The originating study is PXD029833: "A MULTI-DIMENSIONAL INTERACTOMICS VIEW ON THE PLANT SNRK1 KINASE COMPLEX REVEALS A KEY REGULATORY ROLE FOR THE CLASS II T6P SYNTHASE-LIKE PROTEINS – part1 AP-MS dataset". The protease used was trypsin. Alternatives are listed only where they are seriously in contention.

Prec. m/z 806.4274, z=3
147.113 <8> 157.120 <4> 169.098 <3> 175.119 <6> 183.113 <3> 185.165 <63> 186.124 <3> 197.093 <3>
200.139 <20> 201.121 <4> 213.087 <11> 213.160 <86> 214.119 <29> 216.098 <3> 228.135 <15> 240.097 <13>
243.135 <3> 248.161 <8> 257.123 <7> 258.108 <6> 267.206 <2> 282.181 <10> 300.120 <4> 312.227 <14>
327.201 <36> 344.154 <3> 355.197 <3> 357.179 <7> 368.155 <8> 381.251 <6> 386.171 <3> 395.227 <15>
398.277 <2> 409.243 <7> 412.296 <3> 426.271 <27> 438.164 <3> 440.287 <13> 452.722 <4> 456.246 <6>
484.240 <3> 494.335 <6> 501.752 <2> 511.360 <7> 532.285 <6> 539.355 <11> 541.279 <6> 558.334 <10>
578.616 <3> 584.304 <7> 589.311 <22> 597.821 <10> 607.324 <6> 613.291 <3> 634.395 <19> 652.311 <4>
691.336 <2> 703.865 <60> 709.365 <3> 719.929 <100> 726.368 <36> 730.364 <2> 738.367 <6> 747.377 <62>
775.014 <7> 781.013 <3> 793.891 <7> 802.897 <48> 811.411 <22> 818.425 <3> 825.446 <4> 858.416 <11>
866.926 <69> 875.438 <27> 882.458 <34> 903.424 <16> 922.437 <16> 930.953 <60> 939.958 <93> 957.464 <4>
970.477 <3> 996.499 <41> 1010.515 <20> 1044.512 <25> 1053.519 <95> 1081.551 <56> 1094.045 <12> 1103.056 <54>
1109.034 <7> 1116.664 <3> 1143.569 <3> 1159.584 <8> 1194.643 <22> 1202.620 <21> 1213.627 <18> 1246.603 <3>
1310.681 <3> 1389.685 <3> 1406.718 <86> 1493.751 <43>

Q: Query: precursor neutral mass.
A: Neutral mass: 2416.260 Da; formula: (m/z − 1.00728) × 3.

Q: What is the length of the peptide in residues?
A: It contains 22 residues.

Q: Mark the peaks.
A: [(147.113, "y1"), (185.165, "a2"), (186.124, "internal VN-CO"), (200.139, "internal NI-CO"), (213.087, "internal PD"), (213.160, "b2"), (214.119, "internal VN"), (216.098, "internal QS"), (228.135, "internal NI"), (240.097, "internal EQ-H2O"), (243.135, "internal IE"), (248.161, "y2"), (257.123, "internal QQ"), (258.108, "internal EQ"), (300.120, "internal SPD"), (312.227, "b3"), (327.201, "internal LVN"), (344.154, "internal QQS"), (357.179, "internal NIE"), (395.227, "y3"), (398.277, "a4"), (409.243, "b4-NH3"), (426.271, "b4"), (440.287, "internal LVNI"), (456.246, "internal VNIE"), (511.360, "a5"), (532.285, "y4"), (539.355, "b5"), (541.279, "y10++"), (589.311, "y5"), (597.821, "y11++"), (703.865, "y13++"), (726.368, "y6"), (738.367, "y14-H2O++"), (747.377, "y14++"), (802.897, "y15-NH3++"), (811.411, "y15++"), (866.926, "y16-NH3++"), (875.438, "y16++"), (882.458, "y8"), (930.953, "y17-H2O++"), (939.958, "y17++"), (996.499, "y18++"), (1010.515, "y9"), (1044.512, "y19-H2O++"), (1053.519, "y19++"), (1081.551, "y10"), (1094.045, "y20-H2O++"), (1103.056, "y20++"), (1194.643, "y11"), (1389.685, "y13-NH3"), (1406.718, "y13"), (1493.751, "y14")]

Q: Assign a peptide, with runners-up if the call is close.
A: VLVNIEQQSPDIAQGVHGHFTK (0.99)

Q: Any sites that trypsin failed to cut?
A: The peptide contains none.

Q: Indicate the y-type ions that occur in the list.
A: y1, y2, y3, y4, y5, y6, y8, y9, y10, y11, y13, y14, y15, y16, y17, y18, y19 and y20.

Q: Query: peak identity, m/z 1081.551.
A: Ion y10 is the peak at m/z 1081.551: the last 10 residues (AQGVHGHFTK), charge 1+.